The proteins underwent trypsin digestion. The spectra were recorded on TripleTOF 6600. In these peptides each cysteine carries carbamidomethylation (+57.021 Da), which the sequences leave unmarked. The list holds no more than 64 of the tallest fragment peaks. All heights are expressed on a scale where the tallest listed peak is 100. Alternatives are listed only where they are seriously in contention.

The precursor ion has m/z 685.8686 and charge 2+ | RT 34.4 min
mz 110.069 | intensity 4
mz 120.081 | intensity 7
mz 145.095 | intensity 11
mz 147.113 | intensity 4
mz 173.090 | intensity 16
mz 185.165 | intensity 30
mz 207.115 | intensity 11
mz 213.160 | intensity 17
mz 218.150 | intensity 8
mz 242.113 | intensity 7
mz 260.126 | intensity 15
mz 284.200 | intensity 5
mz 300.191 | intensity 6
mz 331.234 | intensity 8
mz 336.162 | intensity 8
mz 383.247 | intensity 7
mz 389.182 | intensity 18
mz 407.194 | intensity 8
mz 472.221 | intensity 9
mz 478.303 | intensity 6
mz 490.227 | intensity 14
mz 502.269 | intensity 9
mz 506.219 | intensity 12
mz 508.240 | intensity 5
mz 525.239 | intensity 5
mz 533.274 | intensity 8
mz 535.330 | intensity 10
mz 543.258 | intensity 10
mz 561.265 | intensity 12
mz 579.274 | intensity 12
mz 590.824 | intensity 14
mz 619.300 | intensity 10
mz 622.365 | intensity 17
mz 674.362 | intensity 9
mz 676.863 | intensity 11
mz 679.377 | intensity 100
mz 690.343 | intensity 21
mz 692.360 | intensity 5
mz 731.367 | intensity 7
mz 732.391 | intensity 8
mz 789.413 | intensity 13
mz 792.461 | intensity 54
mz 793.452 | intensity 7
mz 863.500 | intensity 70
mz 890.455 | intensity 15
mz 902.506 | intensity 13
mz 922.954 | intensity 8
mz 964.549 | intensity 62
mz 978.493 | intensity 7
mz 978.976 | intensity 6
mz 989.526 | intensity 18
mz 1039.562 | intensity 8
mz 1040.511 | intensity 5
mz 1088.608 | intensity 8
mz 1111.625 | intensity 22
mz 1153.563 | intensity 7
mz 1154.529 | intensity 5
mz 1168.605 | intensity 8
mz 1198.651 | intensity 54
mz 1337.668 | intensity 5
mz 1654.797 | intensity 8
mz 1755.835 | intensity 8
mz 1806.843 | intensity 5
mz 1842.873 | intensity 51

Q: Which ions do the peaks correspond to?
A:
y1 +K: 147.11
y2 +A: 218.15
y3 +I: 331.23
y4 +F: 478.30
y5 +G: 535.33
y6 +S: 622.37
y7 +G: 679.38
y8 +I: 792.46
y9 +A: 863.50
y10 +T: 964.55
y11 +F: 1111.63
y12 +S: 1198.65
b2 +TA: 173.09
b3 +S: 260.13
b4 +F: 407.19
b5 +T: 508.24
b6 +A: 579.27
b7 +I: 692.36
b11: 1040.51
y12-H2O++: 590.82
b3-H2O: 242.11
b4-H2O: 389.18
b5-H2O: 490.23
b6-H2O: 561.27
b7-H2O: 674.36
b8-H2O: 731.37
a2: 145.10
p-H2O++: 676.86
immonium F: 120.08

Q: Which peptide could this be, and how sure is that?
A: TASFTAIGSGFIAK (confidence 99%)
Probably mixed in: VLSTEEIDEHLVAISERD, 3+, precursor 685.68. Ions: b2 213.16, b3 300.19, y4 506.22, y6 690.34, y7 789.41, y10 1168.61, y14 1654.80, y15 1755.84, y16 1842.87